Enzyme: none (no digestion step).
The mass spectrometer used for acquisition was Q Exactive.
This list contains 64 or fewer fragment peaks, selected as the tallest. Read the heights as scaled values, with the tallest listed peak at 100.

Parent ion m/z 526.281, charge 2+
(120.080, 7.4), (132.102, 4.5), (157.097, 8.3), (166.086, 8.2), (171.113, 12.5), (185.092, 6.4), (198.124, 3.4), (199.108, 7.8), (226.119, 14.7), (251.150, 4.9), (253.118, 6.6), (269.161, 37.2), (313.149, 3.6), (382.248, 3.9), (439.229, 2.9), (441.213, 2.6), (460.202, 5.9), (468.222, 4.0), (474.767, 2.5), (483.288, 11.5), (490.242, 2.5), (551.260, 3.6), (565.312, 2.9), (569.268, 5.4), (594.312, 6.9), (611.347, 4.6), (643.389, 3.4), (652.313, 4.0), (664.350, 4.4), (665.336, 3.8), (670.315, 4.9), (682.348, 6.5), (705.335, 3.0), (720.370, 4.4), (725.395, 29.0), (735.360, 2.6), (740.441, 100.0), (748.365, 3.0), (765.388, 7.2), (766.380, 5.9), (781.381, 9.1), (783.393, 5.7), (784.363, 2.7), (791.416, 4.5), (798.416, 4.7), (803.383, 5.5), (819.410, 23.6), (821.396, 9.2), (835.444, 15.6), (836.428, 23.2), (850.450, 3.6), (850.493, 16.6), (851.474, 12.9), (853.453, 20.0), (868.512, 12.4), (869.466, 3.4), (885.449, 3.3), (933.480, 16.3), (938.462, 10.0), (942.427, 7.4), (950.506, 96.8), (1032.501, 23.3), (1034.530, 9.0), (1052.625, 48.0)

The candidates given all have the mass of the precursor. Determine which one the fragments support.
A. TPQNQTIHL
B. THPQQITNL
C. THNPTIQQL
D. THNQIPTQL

A

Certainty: 99%
Identified fragments: 132.102 = y1, 171.113 = a2, 198.124 = PQ-CO internal, 199.108 = b2, 226.119 = PQ internal, 251.150 = y2-H2O, 269.161 = y2, 382.248 = y3, 441.213 = b4, 468.222 = PQNQ internal, 483.288 = y4, 551.260 = b5-H2O, 569.268 = b5, 611.347 = y5, 670.315 = b6, 682.348 = PQNQTI internal, 725.395 = y6, 765.388 = b7-H2O, 766.380 = b7-NH3, 783.393 = b7, 835.444 = y7-H2O, 836.428 = y7-NH3, 853.453 = y7, 933.480 = y8-NH3, 950.506 = y8